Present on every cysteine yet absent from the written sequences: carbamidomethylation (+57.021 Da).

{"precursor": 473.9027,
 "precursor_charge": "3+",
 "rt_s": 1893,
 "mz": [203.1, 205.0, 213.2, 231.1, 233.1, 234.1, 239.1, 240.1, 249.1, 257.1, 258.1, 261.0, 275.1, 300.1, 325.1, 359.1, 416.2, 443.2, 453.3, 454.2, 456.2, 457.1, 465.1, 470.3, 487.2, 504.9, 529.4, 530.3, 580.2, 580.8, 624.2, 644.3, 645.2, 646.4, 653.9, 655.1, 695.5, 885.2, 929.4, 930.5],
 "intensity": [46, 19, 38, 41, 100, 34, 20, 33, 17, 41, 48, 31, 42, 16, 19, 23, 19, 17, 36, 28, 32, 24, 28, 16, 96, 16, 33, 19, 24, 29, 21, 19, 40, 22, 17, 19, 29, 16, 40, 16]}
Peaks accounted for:
ion	m/z
a2+	233.1
y4+	487.2
y2-NH3+	258.1
y2+	275.1
y2-H2O+	257.1
y8+	929.4
b2+	261.0
y8++	465.1
y10++	580.2
y5+	624.2
y11++	653.9
y8+ iso1	930.5
y4-NH3+	470.3
ID: LFTESFAHPDQK
Certainty: 0.99
Precursor mass error: +2.3 ppm
Protein: Assimilatory nitrate reductase catalytic subunit (nasC, P42434)
Protein's organism: Bacillus subtilis
Precursor neutral mass: 1418.686 Da
Order taken from the database: T3-E4, S5-A7, P9-D10, Q11-K12

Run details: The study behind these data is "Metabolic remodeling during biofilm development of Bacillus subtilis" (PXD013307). The sample was prepared from Bacillus subtilis subsp. subtilis NCIB 3610 = ATCC 6051 = DSM 10. Conditions of this sample: strain: NCIB 3610; material: pellicle biofilm cells; time: 28 h. The proteins had been digested by trypsin. Fragmentation used: HCD. Fragments were measured at unit resolution, so match them within 0.5 m/z.